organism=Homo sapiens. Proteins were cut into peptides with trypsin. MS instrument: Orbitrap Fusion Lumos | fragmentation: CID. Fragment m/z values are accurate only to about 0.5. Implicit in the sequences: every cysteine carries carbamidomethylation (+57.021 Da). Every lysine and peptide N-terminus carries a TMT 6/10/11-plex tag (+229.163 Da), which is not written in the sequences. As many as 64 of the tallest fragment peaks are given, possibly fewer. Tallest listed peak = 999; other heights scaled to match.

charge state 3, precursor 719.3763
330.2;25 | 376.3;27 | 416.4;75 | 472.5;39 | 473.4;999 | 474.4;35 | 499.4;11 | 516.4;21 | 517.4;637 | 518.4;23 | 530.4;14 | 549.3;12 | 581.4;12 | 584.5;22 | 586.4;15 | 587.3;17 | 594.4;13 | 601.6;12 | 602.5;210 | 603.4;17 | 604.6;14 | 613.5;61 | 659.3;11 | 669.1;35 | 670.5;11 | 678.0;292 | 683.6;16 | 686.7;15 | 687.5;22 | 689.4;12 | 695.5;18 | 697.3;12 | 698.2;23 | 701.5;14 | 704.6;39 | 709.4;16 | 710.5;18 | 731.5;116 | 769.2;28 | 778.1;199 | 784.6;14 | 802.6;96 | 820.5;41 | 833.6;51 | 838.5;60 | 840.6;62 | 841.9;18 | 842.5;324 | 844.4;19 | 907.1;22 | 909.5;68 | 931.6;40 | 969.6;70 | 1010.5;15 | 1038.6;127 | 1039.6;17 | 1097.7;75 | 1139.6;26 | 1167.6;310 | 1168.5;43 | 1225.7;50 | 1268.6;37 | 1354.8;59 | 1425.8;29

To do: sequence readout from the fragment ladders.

The precursor is at m/z 719.3763, its charge is 3+, and its neutral mass is 2155.107 Da.

y fragments, read from the C-terminus, starting with one water and one proton (19.018):
y1 376.3: +357.3 = K(+229.16)
y2 473.4: +97.1 = P
y3 602.5: +129.1 = E
y4 731.5: +129.0 = E
y5 802.6: +71.1 = A
y6 931.6: +129.0 = E
From: last y ion; to: whole peptide (MH+); difference: 1224.5 = an unassigned stretch

b ions, from the N-terminus, starting at a proton (1.007):
b? 416.4: +415.4 = possibly W, or A + D, or E + G, or S + V, after taking off the terminal +229.16
b? 517.4: +101.0 = T
b? 840.6: +323.2 = possibly C(+57.02) + Y, or H + W
b? 969.6: +129.0 = E
b? 1097.7: +128.1 = Q
b? 1225.7: +128.0 = Q
b? 1354.8: +129.1 = E
b? 1425.8: +71.0 = A

The steps fix <415.4>T<323.2>EQQEAEEPK, where a mass stands for residues that they leave open.

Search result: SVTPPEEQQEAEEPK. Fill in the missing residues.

- [+229.1629]-SV: calculated 415.263, observed 415.4
- PPE: calculated 323.148, observed 323.2
Total: 2155.105 Da calculated, 2155.107 Da from the precursor.

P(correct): 99%
Peak annotations:
376.3	y1
416.4	b2
473.4	y2
474.4	y2 isotope
517.4	b3
518.4	b3 isotope
584.5	y3-H2O
602.5	y3
603.4	y3 isotope
613.5	b9++
669.1	b10-H2O++
678.0	b10++
704.6	b11-H2O++
731.5	y4
769.2	b12-H2O++
778.1	b12++
802.6	y5
820.5	y12++
833.6	b13-H2O++
840.6	b6
842.5	b13++
931.6	y6
969.6	b7
1097.7	b8
1225.7	b9
1354.8	b10
1425.8	b11